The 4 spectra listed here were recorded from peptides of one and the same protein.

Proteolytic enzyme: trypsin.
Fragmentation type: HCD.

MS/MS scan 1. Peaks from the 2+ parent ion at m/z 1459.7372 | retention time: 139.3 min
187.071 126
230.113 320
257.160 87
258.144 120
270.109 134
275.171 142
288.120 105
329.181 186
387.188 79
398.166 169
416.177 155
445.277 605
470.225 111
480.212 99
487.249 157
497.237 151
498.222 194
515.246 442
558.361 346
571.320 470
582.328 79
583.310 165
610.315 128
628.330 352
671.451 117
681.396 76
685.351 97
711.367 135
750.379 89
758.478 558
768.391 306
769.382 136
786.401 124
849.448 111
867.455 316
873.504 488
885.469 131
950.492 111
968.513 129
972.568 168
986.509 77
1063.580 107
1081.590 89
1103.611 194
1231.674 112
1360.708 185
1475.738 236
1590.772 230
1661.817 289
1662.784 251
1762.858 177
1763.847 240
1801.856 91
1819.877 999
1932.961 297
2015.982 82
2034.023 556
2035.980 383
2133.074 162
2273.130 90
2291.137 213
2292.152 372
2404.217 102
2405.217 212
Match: GETQVLGTVTLGTADDEQMVDSLLGLQK (99%)
Labelled peaks: {"b2+": 187.071, "internal-TQ": 230.113, "y2-H2O+": 257.160, "y2-NH3+": 258.144, "b3-H2O+": 270.109, "y2+": 275.171, "b3+": 288.120, "internal-TQV": 329.181, "b4-H2O+": 398.166, "b4+": 416.177, "y4+": 445.277, "a5+": 487.249, "b5-H2O+": 497.237, "b5-NH3+": 498.222, "b5+": 515.246, "y5+": 558.361, "b6-H2O+": 610.315, "b6+": 628.330, "y6+": 671.451, "b7+": 685.351, "y7+": 758.478, "b8-H2O+": 768.391, "b8-NH3+": 769.382, "b8+": 786.401, "b9-H2O+": 867.455, "y8+": 873.504, "b9+": 885.469, "b10-H2O+": 968.513, "y9+": 972.568, "b10+": 986.509, "b11-H2O+": 1081.590, "y10+": 1103.611, "y11+": 1231.674, "y12+": 1360.708, "y13+": 1475.738, "y14+": 1590.772, "y15+": 1661.817, "y16+": 1762.858, "y16+ iso1": 1763.847, "y17-H2O+": 1801.856, "y17+": 1819.877, "y18+": 1932.961, "y19-H2O+": 2015.982, "y19+": 2034.023, "y20+": 2133.074, "y22-H2O+": 2273.130, "y22+": 2291.137, "y22+ iso1": 2292.152, "y23+": 2404.217, "y23+ iso1": 2405.217}

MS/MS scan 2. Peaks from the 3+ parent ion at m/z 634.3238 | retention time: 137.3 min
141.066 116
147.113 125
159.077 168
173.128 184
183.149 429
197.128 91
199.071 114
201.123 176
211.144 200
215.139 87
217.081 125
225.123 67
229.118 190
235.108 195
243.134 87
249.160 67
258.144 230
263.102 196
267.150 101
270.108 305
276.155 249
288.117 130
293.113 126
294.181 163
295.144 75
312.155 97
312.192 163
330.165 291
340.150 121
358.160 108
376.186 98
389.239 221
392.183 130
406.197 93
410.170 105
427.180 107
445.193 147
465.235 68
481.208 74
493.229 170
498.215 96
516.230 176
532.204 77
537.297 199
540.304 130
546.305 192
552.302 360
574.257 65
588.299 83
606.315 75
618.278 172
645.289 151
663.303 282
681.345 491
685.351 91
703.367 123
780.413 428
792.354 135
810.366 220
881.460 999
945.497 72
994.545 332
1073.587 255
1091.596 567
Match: ASELDFFPLTVEYIEK (99%)
Labelled peaks: {"b2-H2O+": 141.066, "y1+": 147.113, "b2+": 159.077, "internal-TV-CO": 173.128, "internal-PL-CO": 183.149, "internal-LT-H2O": 197.128, "internal-SE-H2O": 199.071, "internal-TV": 201.123, "internal-PL": 211.144, "internal-LT": 215.139, "internal-SE": 217.081, "internal-EL-H2O": 225.123, "internal-LD": 229.118, "internal-DF-CO": 235.108, "internal-EL": 243.134, "y2-H2O+": 258.144, "internal-DF": 263.102, "internal-FF-CO": 267.150, "b3-H2O+": 270.108, "y2+": 276.155, "b3+": 288.117, "internal-EY": 293.113, "internal-PLT-H2O": 294.181, "internal-FF": 295.144, "internal-SEL-H2O": 312.155, "internal-PLT": 312.192, "internal-SEL": 330.165, "internal-ELD-H2O": 340.150, "internal-ELD": 358.160, "internal-LDF": 376.186, "y3+": 389.239, "internal-VEY": 392.183, "internal-EYI": 406.197, "internal-DFF": 410.170, "internal-SELD": 445.193, "internal-TVEY": 493.229, "b5-H2O+": 498.215, "b5+": 516.230, "y9-H2O++": 537.297, "internal-PLTVE": 540.304, "y9++": 546.305, "y4+": 552.302, "b6-H2O+": 645.289, "b6+": 663.303, "y5+": 681.345, "internal-PLTVEY": 703.367, "y6+": 780.413, "b7-H2O+": 792.354, "b7+": 810.366, "y7+": 881.460, "y8+": 994.545, "y9-H2O+": 1073.587, "y9+": 1091.596}

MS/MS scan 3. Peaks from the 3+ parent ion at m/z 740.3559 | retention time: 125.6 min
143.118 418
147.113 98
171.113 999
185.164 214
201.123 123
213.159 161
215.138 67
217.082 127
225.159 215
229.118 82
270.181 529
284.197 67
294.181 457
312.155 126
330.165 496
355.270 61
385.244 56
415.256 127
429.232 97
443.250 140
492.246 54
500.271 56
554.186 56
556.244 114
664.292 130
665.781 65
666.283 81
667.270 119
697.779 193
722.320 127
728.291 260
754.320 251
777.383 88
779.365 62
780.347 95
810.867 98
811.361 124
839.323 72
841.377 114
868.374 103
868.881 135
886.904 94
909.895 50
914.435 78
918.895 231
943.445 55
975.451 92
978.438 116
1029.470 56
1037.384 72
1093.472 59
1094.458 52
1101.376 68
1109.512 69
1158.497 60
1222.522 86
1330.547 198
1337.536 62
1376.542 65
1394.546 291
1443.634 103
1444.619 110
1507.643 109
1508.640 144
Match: VAVLTDILGDEDHLGDM(+15.99)DFK (99%)
Labelled peaks: {"a2+": 143.118, "y1+": 147.113, "b2+": 171.113, "internal-VL-CO": 185.164, "internal-DI-CO": 201.123, "internal-VL": 213.159, "internal-LT": 215.138, "internal-TD": 217.082, "internal-DI": 229.118, "b3+": 270.181, "internal-AVL": 284.197, "y2+": 294.181, "internal-LTD-H2O": 312.155, "internal-LTD": 330.165, "internal-AVLT": 385.244, "internal-VLTD": 429.232, "internal-LTDI": 443.250, "y4-CH4SO+": 492.246, "y4+": 556.244, "y6-CH4SO+": 664.292, "y12-CH4SO++": 665.781, "y12-CH4SO++ iso1": 666.283, "y12++": 697.779, "y13-CH4SO++": 722.320, "y6+": 728.291, "y13++": 754.320, "y7-CH4SO+": 777.383, "y14++": 810.867, "y14++ iso1": 811.361, "y7+": 841.377, "y15++": 868.374, "y15++ iso1": 868.881, "y16-CH4SO++": 886.904, "y16-H2O++": 909.895, "y8-CH4SO+": 914.435, "y16++": 918.895, "y17-CH4SO++": 943.445, "y17++": 975.451, "y8+": 978.438, "y9-CH4SO+": 1029.470, "y9+": 1093.472, "y10+": 1222.522, "y12-CH4SO+": 1330.547, "y11+": 1337.536, "y12-H2O+": 1376.542, "y12+": 1394.546, "y13-CH4SO+": 1443.634, "y13+": 1507.643, "y13+ iso1": 1508.640}

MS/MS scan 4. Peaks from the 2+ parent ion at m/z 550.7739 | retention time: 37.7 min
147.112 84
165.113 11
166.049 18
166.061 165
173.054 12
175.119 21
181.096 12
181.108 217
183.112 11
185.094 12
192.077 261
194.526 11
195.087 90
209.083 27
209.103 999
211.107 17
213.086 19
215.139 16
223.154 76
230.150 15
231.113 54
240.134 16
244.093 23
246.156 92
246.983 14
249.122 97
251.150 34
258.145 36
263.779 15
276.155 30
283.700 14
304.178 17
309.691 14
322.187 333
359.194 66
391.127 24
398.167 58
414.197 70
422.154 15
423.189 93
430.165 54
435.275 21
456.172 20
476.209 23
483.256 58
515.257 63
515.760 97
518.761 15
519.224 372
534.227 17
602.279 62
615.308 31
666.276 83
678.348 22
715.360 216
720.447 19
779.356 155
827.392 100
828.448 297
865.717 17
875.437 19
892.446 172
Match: AHILNEM(+15.99)EK (99%)
Labelled peaks: {"y1+": 147.112, "a2+": 181.108, "b2+": 209.103, "internal-HI-CO": 223.154, "internal-NE": 244.093, "internal-HI": 251.150, "y2-H2O+": 258.145, "y2+": 276.155, "b3-H2O+": 304.178, "b3+": 322.187, "y3-CH4SO+": 359.194, "internal-NEM(+15.99)": 391.127, "y3+": 423.189, "b4+": 435.275, "y8-CH4SO++": 483.256, "y8++": 515.257, "y4-H2O+": 534.227, "y5-CH4SO+": 602.279, "y5+": 666.276, "b6+": 678.348, "y6-CH4SO+": 715.360, "y6+": 779.356, "y7-CH4SO+": 828.448, "y7+": 892.446}

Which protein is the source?
Polyribonucleotide nucleotidyltransferase (pnp, Q6MMS2, Bdellovibrio bacteriovorus).

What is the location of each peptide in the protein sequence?
ASELDFFPLTVEYIEK (48-63), GETQVLGTVTLGTADDEQMVDSLLGLQK (349-376), VAVLTDILGDEDHLGDMDFK (478-497), AHILNEMEK (534-542).

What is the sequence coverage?
They cover 10% of the protein, 73 of its 697 residues.